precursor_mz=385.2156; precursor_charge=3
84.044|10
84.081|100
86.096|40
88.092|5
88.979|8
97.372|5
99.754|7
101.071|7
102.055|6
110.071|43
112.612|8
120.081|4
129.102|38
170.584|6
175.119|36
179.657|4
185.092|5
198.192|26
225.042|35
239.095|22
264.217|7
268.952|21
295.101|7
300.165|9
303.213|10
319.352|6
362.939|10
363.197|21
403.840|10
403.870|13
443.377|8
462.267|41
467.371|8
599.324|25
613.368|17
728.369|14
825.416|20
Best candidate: KLSPEHVSTR
Reliability: 0.99
Precursor error: -0.1 ppm
Matched intensity: 55%
Bonds covered: 6 of 9
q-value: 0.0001
Protein: N-terminal kinase-like protein (A0A3Q0KU05)
Ion assignments: 84.081 immonium K-NH3, 110.071 immonium H, 462.267 y4, 86.096 immonium L/I, 175.119 y1, 599.324 y5, 363.197 y3, 825.416 y7, 728.369 y6, 84.044 immonium E-H2O, 300.165 y5 2+, 102.055 immonium E

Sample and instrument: The biological material was derived from Schistosoma mansoni. Experimental condition: material: esophageal fragment of adult worm; time: adult, 45 days after mouse infection. Proteins were digested with trypsin. Instrument | Q Exactive HF.